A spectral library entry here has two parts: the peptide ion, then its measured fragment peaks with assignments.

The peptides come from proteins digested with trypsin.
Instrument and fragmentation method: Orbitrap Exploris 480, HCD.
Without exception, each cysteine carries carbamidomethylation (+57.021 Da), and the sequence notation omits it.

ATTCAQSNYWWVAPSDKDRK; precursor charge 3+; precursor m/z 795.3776
110.07 20
119.08 19
120.08 10
126.05 14
127.09 18
129.07 9
129.10 32 y1-H2O
130.07 22
130.09 10 y1-NH3
133.04 23 imm C(cam)
136.08 27 imm Y
145.10 35 a2
147.11 11 y1
155.08 18 b2-H2O
159.09 68 imm W
169.13 12
173.09 30 b2
175.12 15
195.07 9
200.10 9 AQ internal
203.10 26 TT internal
227.05 9
232.08 17 CA internal
242.11 11
256.13 31 b3-H2O
262.09 15 TC internal
262.15 9
303.21 24 y2
360.13 9 CAQ internal
365.15 10 SNY internal
423.23 22 y7 2+
458.75 9 y8 2+
459.25 16
546.33 11 y4
599.31 16
601.32 9 y10 2+
694.36 10 y11 2+
694.86 12 y11 2+ isotope
696.37 49
717.35 12
748.40 10 y6
778.40 12
788.39 10
845.45 100 y7
876.43 27 y14 2+
876.93 36 y14 2+ isotope
912.93 10
916.48 83 y8
931.45 12 y15-H2O 2+
937.43 9
940.46 21 y15 2+
940.96 30 y15 2+ isotope
967.47 13 y16-NH3 2+
975.98 41 y16 2+
1015.55 52 y9
1022.48 11
1055.99 25 y17 2+
1106.52 15 y18 2+
1107.02 25 y18 2+ isotope
1200.63 16
1201.64 42 y10
1387.71 18 y11
1448.17 9
2443.39 10
Posterior probability: 0.99